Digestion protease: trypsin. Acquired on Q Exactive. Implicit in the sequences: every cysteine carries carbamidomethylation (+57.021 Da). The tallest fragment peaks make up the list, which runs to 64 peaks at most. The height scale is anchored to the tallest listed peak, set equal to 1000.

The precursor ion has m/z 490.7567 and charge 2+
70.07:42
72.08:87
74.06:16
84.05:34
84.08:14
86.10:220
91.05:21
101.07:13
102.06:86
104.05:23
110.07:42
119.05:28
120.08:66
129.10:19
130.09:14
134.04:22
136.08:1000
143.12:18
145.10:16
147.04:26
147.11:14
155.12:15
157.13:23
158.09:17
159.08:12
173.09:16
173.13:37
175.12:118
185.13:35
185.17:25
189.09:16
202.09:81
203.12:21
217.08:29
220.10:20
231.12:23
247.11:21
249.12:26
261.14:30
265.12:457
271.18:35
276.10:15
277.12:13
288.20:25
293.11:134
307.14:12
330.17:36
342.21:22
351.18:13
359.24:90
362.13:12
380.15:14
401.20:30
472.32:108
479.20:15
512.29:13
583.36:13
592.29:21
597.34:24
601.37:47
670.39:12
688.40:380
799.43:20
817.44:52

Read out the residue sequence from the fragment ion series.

For precursor m/z 490.7567 and charge 2+: neutral mass 979.499 Da.

Stepping through the y ions from the C-terminus, beginning from water plus a proton (19.018):
y1 175.12: +156.10 = R
y2 288.20: +113.08 = L/I
y3 359.24: +71.04 = A
y4 472.32: +113.08 = L/I
y5 601.37: +129.05 = E
y6 688.40: +87.03 = S
y7 817.44: +129.04 = E
Last y -> MH+ (whole peptide): 163.07 = Y

b fragments, read from the N-terminus, starting with one proton (1.007):
b2 293.11: +292.10 = a gap that could be E + Y
b3 380.15: +87.04 = S

Match: YESELAIR, calculated mass 979.497 Da. These steps cannot tell L from I.

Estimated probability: 0.99
Annotated peaks:
- y1, 175.12
- y2, 288.20
- y3, 359.24
- y4, 472.32
- y5, 601.37
- y6, 688.40
- y7, 817.44
- b2, 293.11
- b3, 380.15
- y1-NH3, 158.09
- y2-NH3, 271.18
- y3-NH3, 342.21
- y5-H2O, 583.36
- y6-H2O, 670.39
- y7-H2O, 799.43
- b3-H2O, 362.13
- a2, 265.12
- int(LA-CO), 157.13
- int(LA), 185.13
- int(ES-CO), 189.09
- int(ES), 217.08
- int(SEL), 330.17
- int(SELA), 401.20
- Imm-E-H2O, 84.05
- Imm-L/I, 86.10
- Imm-E, 102.06
- Imm-Y, 136.08